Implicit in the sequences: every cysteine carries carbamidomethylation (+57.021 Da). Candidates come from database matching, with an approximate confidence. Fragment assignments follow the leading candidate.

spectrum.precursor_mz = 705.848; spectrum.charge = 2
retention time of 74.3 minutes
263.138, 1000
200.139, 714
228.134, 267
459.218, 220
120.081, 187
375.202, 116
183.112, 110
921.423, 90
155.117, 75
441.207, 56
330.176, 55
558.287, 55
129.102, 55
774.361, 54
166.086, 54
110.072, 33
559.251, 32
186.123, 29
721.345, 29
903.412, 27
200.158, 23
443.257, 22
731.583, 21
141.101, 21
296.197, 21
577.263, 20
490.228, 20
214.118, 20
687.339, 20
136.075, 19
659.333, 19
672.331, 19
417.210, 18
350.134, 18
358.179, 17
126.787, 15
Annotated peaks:
166.086 y1
263.138 y2
721.345 y5
228.134 b2
375.202 b3
490.228 b4
577.263 b5
358.179 b3-NH3
559.251 b5-H2O
672.331 b6-H2O
200.139 a2
330.176 internal K(gg)S
350.134 internal FDS
441.207 internal K(gg)SE-H2O
443.257 internal SIK(gg)
459.218 internal K(gg)SE
558.287 internal DSIK(gg)
120.081 immonium F
Possible peptides:
#1 NLFDSIK(gg)SEPF - confident, 99%
PTMs: a diglycine remnant of ubiquitin on K7
Molecular formula: C64H95N15O21
Calculated monoisotopic mass: 1409.6827 Da
Cleavages seen: 7 of 10
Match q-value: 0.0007
Cleavage: one end was not made by the enzyme

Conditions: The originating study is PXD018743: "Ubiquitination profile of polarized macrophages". The sample under study is from Mus musculus. The protease used was trypsin. Run on Q Exactive, fragmented with HCD.